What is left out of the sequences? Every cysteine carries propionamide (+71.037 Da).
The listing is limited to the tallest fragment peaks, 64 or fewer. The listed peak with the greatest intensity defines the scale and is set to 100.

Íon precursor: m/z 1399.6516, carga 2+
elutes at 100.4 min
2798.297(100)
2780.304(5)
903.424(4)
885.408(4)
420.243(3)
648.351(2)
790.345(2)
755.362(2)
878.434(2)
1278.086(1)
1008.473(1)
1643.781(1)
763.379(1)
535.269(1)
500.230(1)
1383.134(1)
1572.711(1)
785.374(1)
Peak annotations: 420.24 -> y4+, 535.27 -> y5+, 648.35 -> y6+, 763.38 -> y7+, 1008.47 -> y9+, 790.35 -> b8+, 903.42 -> b9+, 1643.78 -> b15+, 885.41 -> b9-H2O+, 2798.30 -> precursor+
Shortlist:
#1 LMSANASDLPLNIECFMNDLDVSSK (probable)
Molecular formula: C118H192N30O42S3
Backbone bonds with an ion: 8 of 24
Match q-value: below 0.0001
Taxon: Homo sapiens
Order not fixed by the main ion series: L1-D8, P10-C15, M17-N18, V22-K25

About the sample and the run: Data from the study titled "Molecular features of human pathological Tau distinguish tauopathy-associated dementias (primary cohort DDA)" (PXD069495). Sampled organism(s): Homo sapiens. Experimental condition: material: cerebral cortex; clinical group: Alzheimer disease; extract: sarkosyl-insoluble fraction. Proteolysis was carried out with trypsin. Data acquired on timsTOF Pro.